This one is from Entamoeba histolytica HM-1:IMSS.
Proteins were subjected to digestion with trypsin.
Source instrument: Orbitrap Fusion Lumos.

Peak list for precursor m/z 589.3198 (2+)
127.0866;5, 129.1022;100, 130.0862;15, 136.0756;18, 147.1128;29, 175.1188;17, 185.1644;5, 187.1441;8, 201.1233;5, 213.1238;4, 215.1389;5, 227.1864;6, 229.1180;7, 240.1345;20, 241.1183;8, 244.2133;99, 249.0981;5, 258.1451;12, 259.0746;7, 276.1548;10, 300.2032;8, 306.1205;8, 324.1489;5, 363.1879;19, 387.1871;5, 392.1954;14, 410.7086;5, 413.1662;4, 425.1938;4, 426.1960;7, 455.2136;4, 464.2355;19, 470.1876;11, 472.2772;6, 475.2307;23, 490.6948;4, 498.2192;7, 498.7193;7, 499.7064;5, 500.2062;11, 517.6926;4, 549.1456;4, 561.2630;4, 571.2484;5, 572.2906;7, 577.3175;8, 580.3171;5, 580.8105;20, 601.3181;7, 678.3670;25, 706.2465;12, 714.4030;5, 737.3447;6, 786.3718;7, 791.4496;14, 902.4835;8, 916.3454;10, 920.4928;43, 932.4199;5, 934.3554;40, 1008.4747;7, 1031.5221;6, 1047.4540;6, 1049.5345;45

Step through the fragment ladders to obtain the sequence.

Given a precursor m/z of 589.3198 and a charge of 2+, the neutral mass equals 1176.625 Da.

The y ladder begins at 19.018 (water plus a proton) and is read from the C-terminus:
y1 147.1128: +128.0950 = K
y2 276.1548: +129.0420 = E
y3 363.1879: +87.0331 = S
y4 464.2355: +101.0476 = T
y5 577.3175: +113.0820 = L/I
y6 678.3670: +101.0495 = T
y7 791.4496: +113.0826 = L/I
y8 920.4928: +129.0432 = E
y9 1049.5345: +129.0417 = E
Gap from the last y ion to MH+: 128.10 = K

Beginning at a proton (1.007), read the b ions from the N-terminus:
b2 258.1451: +257.1378 = a gap consistent with E + K, or R + T
b3 387.1871: +129.0420 = E
b5 601.3181: +214.1310 = a gap consistent with L/I + T
b6 714.4030: +113.0849 = L/I
b8 902.4835: +188.0805 = a gap consistent with G + M, or S + T
b9 1031.5221: +129.0386 = E
What remains between the final b ion and the whole peptide (MH+, less water)? 128.10 = K

The sequence assigned to this spectrum is KEEITITSEK, and its computed mass is 1176.624 Da. Caveat: nothing in these steps tells L from I.

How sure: 99%
Matched peaks: y1-18 (129.1022) | y9 (1049.5345) | y8 (920.4928) | y1 (147.1128) | y6 (678.3670) | prec-17(2+) (580.8105) | b2-18 (240.1345) | y4 (464.2355) | y3 (363.1879) | y1-17 (130.0862) | y7 (791.4496) | b2 (258.1451) | y2 (276.1548) | b2-17 (241.1183) | y5 (577.3175) | b8 (902.4835) | b5 (601.3181) | b9 (1031.5221) | prec-18(2+) (580.3171) | b6 (714.4030) | b3 (387.1871)